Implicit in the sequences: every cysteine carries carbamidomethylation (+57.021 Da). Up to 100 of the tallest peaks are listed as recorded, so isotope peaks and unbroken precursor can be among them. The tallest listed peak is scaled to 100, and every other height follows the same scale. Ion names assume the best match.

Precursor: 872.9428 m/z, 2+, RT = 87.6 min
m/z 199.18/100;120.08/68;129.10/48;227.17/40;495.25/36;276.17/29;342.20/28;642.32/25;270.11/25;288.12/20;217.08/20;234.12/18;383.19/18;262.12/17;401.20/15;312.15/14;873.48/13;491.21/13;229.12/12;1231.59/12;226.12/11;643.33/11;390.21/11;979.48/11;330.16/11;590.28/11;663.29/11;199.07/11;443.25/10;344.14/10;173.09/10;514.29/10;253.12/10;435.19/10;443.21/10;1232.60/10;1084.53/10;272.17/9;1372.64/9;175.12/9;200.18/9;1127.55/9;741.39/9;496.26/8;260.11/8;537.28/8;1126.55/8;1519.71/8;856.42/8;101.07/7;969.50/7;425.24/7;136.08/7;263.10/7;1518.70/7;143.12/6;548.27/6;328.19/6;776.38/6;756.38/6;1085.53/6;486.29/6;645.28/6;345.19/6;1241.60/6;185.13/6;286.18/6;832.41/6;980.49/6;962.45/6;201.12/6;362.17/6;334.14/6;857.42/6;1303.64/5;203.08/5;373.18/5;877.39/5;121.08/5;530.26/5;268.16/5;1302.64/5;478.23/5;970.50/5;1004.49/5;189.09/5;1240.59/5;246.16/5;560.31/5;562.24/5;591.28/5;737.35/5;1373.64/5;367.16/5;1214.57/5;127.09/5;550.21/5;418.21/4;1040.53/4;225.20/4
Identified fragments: 253.12 (y2 +FS) | 367.16 (y3 +N) | 495.25 (y4 +K) | 642.32 (y5 +F) | 741.39 (y6 +V) | 856.42 (y7 +D) | 969.50 (y8 +L) | 1084.53 (y9 +D) | 1231.59 (y10 +F) | 1302.64 (y11 +A) | 1518.70 (y13 +DT) | 227.17 (b2 +LL) | 342.20 (b3 +D) | 443.25 (b4 +T) | 514.29 (b5 +A) | 776.38 (b7 +FD) | 1004.49 (b9 +LD) | 478.23 (y4-NH3) | 1214.57 (y10-NH3) | 425.24 (b4-H2O) | 199.18 (a2) | 486.29 (a5) | 270.11 (DTA-H2O internal) | 288.12 (DTA internal) | 312.15 (LDT-H2O internal) | 328.19 (LDV internal) | 330.16 (LDT internal) | 334.14 (AFD internal) | 344.14 (DLD internal) | 362.17 (DVF internal) | 390.21 (FKN internal) | 401.20 (LDTA internal) | 435.19 (DTAF internal) | 443.21 (DLDV internal) | 491.21 (FDLD internal) | 537.28 (FKNF internal) | 120.08 (Imm-F) | 121.08 (Imm-F 13C) | 200.18 (a2 13C) | 496.26 (y4 13C) | 643.33 (y5 13C) | 857.42 (y7 13C) | 970.50 (y8 13C) | 1085.53 (y9 13C) | 1232.60 (y10 13C) | 1303.64 (y11 13C) | 1519.71 (y13 13C)
Possible identities:
#1 LLDTAFDLDVFKNFS, probability 99%
Calculated mass: 1743.8720 Da
Share of listed intensity explained: 58%
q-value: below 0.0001
From protein: 2-oxoglutarate dehydrogenase complex component E1 (OGDH, Q02218)
Species: Homo sapiens
Precursor neutral mass: 1743.871 Da
Order not shown by the fragments: F14-S15

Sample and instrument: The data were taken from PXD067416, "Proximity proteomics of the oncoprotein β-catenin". Derived from Homo sapiens. Sample conditions: strain: HEK293T; material: cells, streptavidin pull-down of biotinylated proteins; treatment: biotin; dose: 500 µM biotin; time: 3 h biotin labelling; medium: DMEM with 10% fetal bovine serum. Protein digestion was performed with trypsin. Spectra were recorded on LTQ Orbitrap Velos using HCD fragmentation.